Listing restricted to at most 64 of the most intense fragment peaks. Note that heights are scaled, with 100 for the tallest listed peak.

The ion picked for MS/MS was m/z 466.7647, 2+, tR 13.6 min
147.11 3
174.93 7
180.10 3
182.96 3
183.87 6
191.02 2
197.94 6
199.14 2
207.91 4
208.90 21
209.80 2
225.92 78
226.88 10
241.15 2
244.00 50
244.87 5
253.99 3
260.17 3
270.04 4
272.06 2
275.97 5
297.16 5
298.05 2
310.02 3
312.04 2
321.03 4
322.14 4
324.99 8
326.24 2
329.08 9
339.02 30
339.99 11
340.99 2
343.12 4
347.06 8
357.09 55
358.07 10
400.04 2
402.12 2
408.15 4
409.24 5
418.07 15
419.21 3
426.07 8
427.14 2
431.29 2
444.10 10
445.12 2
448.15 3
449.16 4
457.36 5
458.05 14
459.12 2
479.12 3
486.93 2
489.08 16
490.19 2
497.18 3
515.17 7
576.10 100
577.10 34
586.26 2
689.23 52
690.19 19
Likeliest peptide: DKISAAATR, probability 99%
Modified residues: none | Formula: C38H69N13O14 | Theoretical neutral mass: 931.5087 Da | Precursor error: +6.6 ppm | Stretches of unproven order: D1-K2
Peaks accounted for: 174.93 is y1 | 275.97 is y2 | 347.06 is y3 | 418.07 is y4 | 489.08 is y5 | 576.10 is y6 | 689.23 is y7 | 244.00 is b2 | 357.09 is b3 | 444.10 is b4 | 515.17 is b5 | 586.26 is b6 | 400.04 is y4-18 | 225.92 is b2-18 | 339.02 is b3-18 | 426.07 is b4-18 | 497.18 is b5-18 | 329.08 is a3 or y3-18 | 358.07 is b3 M+1 | 419.21 is y4 M+1 | 445.12 is b4 M+1 | 490.19 is y5 M+1 | 577.10 is y6 M+1 | 690.19 is y7 M+1

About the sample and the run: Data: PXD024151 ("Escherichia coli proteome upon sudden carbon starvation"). Organism of origin: Escherichia coli. The study compares the proteome of Escherichia coli in exponential growth in LB with cells that were suddenly shifted to carbon-free M9 salts for 4 hours. Each condition has two biological replicates, analysed label-free. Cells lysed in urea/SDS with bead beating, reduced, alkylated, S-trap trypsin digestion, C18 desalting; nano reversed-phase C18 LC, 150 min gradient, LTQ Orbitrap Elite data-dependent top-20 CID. Sample details: material: cells. Enzyme used for proteolysis: trypsin. MS2 spectra: CID, acquired on LTQ Orbitrap Elite. Fragment tolerance: 0.5 m/z.